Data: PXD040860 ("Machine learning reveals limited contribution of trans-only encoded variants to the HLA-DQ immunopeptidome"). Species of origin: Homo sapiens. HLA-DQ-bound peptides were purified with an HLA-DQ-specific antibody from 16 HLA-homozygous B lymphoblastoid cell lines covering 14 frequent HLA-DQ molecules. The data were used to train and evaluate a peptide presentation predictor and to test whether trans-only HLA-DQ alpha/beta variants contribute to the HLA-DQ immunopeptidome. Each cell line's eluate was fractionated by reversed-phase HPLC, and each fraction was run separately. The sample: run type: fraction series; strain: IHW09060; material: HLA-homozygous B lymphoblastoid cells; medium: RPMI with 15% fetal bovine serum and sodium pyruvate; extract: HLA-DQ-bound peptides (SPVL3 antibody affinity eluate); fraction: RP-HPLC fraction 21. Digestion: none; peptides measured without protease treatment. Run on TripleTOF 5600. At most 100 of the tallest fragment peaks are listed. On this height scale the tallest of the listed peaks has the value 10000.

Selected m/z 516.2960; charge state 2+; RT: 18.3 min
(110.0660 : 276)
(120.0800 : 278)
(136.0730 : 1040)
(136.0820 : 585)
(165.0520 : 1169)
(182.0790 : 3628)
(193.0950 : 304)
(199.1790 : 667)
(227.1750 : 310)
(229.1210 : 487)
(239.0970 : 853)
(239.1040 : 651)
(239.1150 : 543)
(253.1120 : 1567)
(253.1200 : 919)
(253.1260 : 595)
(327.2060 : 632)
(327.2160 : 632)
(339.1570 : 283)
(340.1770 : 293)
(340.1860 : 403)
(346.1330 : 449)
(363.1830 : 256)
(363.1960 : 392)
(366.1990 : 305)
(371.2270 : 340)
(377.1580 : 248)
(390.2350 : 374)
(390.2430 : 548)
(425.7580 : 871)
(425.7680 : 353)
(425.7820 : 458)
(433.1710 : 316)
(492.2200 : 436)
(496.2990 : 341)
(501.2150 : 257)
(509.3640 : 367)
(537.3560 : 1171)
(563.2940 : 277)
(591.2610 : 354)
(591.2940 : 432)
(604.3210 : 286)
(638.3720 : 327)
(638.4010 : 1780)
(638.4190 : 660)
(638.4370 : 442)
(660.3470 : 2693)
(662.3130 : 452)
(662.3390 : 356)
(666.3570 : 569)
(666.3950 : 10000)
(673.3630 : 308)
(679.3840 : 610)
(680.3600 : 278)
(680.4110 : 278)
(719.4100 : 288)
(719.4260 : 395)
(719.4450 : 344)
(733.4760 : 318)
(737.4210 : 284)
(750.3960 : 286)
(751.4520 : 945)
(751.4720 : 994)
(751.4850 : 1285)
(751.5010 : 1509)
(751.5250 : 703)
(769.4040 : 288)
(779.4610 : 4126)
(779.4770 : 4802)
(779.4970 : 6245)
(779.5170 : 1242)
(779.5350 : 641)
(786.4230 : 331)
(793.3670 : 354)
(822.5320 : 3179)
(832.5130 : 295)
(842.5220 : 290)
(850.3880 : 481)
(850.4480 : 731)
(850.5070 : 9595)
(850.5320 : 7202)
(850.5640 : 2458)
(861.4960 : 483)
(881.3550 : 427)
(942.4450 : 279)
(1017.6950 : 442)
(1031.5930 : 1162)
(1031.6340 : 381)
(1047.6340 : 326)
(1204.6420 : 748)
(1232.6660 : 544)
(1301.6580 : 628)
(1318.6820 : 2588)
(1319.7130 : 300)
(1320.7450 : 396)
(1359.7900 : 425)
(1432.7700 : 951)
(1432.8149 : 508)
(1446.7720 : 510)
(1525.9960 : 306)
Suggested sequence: AVRPLELAY, 99%
Molecular formula: C48H78N12O13
Calculated mass: 1030.5811 Da
Share of listed intensity explained: 41%
Backbone bonds with an ion: 6 of 8
Source protein: Ubl carboxyl-terminal hydrolase 18 (USP18, Q9UMW8)
Location: 117-125
Organism: Homo sapiens
Measured neutral mass: 1030.577 Da
Order not shown by the fragments: A1-V2, P4-L5
Annotation: Y immonium at 136.0730, y1 at 182.0790, y2 at 253.1200, b3 at 327.2160, int PLE at 340.1860, y3 at 366.1990, b7^2 at 390.2430, b8^2 at 425.7580, a5 at 509.3640, b5 at 537.3560, a6 at 638.4010, b6 at 666.3950, a7 at 751.4850, b7 at 779.4770, a8 at 822.5320, b8-H2O at 832.5130, b8 at 850.5070, y7 at 861.4960, precursor at 1031.5930